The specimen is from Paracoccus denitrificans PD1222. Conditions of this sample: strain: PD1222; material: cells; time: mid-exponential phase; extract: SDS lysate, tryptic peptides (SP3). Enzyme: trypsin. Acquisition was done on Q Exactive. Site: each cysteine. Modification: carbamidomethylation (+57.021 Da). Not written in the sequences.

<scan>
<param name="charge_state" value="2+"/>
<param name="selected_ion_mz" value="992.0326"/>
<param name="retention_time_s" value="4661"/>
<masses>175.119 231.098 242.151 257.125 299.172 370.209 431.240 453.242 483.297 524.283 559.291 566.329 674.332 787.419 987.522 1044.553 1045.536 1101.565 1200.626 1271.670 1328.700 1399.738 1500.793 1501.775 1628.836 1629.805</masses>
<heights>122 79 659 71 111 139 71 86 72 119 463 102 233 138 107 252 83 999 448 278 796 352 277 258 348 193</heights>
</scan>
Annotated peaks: 175.119 y1 +R, 431.240 y3 +QQ, 559.291 y4 +Q, 674.332 y5 +D, 787.419 y6 +L, 987.522 y8 +SI, 1044.553 y9 +G, 1101.565 y10 +G, 1200.626 y11 +V, 1271.670 y12 +A, 1328.700 y13 +G, 1399.738 y14 +A, 1500.793 y15 +T, 1628.836 y17 +GA, 242.151 b3 +GAI, 483.297 b6 +IGA, 566.329 b7-H2O, 257.125 internal QQ, 299.172 internal AGAV
Match: GAIIGATAGAVGGSILDQQQR [very high, 99%]
Mods: none | Molecular formula: C83H143N27O29 | Mass error: -1.9 ppm | Intensity explained: 86% | Cleavages seen: 15 of 20 | Neutral mass: 1982.051 Da | Residues the ladder does not order: G1-I3, G5-A6, S14-I15